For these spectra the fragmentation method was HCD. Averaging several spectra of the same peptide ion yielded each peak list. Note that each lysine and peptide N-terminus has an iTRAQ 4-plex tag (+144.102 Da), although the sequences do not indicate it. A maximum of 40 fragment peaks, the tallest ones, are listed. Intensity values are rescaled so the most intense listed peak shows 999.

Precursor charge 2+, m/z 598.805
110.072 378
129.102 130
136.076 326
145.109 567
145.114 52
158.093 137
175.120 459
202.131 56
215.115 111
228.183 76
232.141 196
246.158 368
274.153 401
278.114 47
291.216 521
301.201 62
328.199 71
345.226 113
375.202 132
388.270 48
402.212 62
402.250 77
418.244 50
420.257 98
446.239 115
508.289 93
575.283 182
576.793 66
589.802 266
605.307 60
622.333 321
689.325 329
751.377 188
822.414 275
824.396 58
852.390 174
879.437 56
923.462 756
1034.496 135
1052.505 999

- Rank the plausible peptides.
  - ETAENYLGR, probability 0.99

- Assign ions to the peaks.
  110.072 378 unknown
129.102 130 unknown
136.076 326 imm(Y)
145.109 567 tag ion
145.114 52 unknown
158.093 137 y(1)-NH3
175.120 459 y(1)
202.131 56 unknown
215.115 111 y(2)-NH3
228.183 76 unknown
232.141 196 y(2)
246.158 368 a(1)
274.153 401 b(1)
278.114 47 internal NY
291.216 521 unknown
301.201 62 unknown
328.199 71 y(3)-NH3
345.226 113 y(3)
375.202 132 b(2)
388.270 48 unknown
402.212 62 unknown
402.250 77 unknown
418.244 50 a(3)
420.257 98 unknown
446.239 115 b(3)
508.289 93 y(4)
575.283 182 b(4)
576.793 66 unknown
589.802 266 precursor-H2O^2
605.307 60 y(5)-NH3
622.333 321 y(5)
689.325 329 b(5)
751.377 188 y(6)
822.414 275 y(7)
824.396 58 a(6)
852.390 174 b(6)
879.437 56 unknown
923.462 756 y(8)
1034.496 135 unknown
1052.505 999 unknown

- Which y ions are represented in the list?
  y1, y2, y3, y4, y5, y6, y7 and y8.